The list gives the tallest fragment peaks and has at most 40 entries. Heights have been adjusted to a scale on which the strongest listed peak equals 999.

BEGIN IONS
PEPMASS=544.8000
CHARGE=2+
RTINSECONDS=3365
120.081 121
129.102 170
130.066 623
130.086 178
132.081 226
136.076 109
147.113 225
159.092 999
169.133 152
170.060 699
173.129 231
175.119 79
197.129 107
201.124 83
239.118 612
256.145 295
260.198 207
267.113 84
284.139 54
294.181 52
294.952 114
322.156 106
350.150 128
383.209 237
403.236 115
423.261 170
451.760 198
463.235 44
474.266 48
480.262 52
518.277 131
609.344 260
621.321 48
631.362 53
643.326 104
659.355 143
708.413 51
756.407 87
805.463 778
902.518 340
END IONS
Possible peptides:
#1 WPPVWYLK (confidence 0.99)
Modified residues: none
Calculated mass: 1087.5855 Da
Matched intensity: 63%
Cleavages seen: 7 of 7
Precursor neutral mass: 1087.585 Da
Ion assignments: y1-H2O 129.102 | y1-NH3 130.086 | immonium Y 136.076 | y1 147.113 | immonium W 159.092 | internal-PV-CO 169.133 | internal-PV 197.129 | a2 256.145 | y2 260.198 | b2 284.139 | internal-PPV 294.181 | internal-WY-CO 322.156 | internal-WY 350.150 | internal-PVW 383.209 | y6++ 403.236 | y3 423.261 | y7++ 451.760 | internal-WYL 463.235 | b4 480.262 | y4 609.344 | internal-PPVWY 643.326 | internal-PVWYL 659.355 | y5 708.413 | internal-PPVWYL 756.407 | y6 805.463 | y7 902.518

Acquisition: In terms of species, the sample is from Homo sapiens. Cleaved with trypsin. Fragmentation type: HCD.